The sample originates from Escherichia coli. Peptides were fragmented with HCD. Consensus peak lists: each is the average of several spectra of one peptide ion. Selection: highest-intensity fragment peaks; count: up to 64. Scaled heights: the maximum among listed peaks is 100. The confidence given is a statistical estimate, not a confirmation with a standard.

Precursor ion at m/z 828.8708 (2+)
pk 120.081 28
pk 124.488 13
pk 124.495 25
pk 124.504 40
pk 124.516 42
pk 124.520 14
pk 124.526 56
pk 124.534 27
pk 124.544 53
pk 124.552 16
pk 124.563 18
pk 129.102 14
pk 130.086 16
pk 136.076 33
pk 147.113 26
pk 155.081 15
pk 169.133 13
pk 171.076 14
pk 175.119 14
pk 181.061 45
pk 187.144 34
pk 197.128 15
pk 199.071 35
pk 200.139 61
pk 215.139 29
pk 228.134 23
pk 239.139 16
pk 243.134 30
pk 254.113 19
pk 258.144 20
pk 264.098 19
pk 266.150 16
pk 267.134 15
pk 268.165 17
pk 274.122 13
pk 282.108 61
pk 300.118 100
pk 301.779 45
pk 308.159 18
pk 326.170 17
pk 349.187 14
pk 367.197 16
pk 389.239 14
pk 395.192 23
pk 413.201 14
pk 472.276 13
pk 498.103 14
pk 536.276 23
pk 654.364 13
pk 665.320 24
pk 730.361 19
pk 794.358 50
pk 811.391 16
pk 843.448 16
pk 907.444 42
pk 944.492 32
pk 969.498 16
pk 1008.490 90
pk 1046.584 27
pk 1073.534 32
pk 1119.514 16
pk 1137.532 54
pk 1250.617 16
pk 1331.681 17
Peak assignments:
  147.113 y1+ +K
  389.239 y3+ +LE
  536.276 y4+ +M(ox)
  665.320 y5+ +E
  794.358 y6+ +E
  907.444 y7+ +L
  1008.490 y8+ +T
  1137.532 y9+ +E
  1250.617 y10+ +L
  129.102 y1-H2O+
  130.086 y1-NH3+
  258.144 y2-H2O+
  472.276 y4-CH4SO+
  730.361 y6-CH4SO+
  843.448 y7-CH4SO+
  944.492 y8-CH4SO+
  1073.534 y9-CH4SO+
  1119.514 y9-H2O+
Rank 1: E(ox)C(cam)TLETLEEM(ox)LEK
Chance of being right: 99%
PTMs: oxidation on E1, carbamidomethylation on C2 and oxidation on M10
Elemental formula: C67H113N15O29S2
Calculated mass: 1655.7270 Da
Matched intensity: 30%